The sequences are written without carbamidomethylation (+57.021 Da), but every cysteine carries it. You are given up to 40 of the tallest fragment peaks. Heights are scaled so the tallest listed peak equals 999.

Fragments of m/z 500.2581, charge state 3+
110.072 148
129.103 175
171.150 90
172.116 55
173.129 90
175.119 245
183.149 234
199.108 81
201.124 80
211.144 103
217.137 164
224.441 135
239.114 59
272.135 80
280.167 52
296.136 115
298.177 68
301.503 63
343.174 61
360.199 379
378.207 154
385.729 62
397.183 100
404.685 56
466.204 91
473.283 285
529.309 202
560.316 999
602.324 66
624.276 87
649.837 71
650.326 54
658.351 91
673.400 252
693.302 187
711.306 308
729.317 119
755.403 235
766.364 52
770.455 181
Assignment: SAHTSGTSPLSLANR [99%]
Modifications: none
Molecular formula: C61H103N21O23
Precursor error: -0.7 ppm
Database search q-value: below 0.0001
Neutral mass: 1497.752 Da
Peak identities: 560.316 = y5 | 360.199 = y3 | 711.306 = b8-H2O | 473.283 = y4 | 673.400 = y6 | 175.119 = y1 | 183.149 = internal PL-CO | 770.455 = y7 | 110.072 = imm. H | 729.317 = b8 | 296.136 = b3 | 211.144 = internal PL | 397.183 = b4 | 466.204 = b5-H2O | 173.129 = internal LS-CO | 624.276 = b7-H2O | 272.135 = y2-NH3 | 201.124 = internal LS | 298.177 = internal SPL | 602.324 = y12^2 | 385.729 = y7^2 | 343.174 = y3-NH3 | 239.114 = internal HT | 404.685 = b9-H2O^2 | 280.167 = internal SPL-H2O

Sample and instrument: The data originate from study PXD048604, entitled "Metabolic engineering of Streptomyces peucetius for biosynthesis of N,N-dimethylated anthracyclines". The sample under study is from Streptomyces peucetius subsp. caesius. Proteolysis was carried out with trypsin. Instrument: Q Exactive HF (fragmentation by HCD).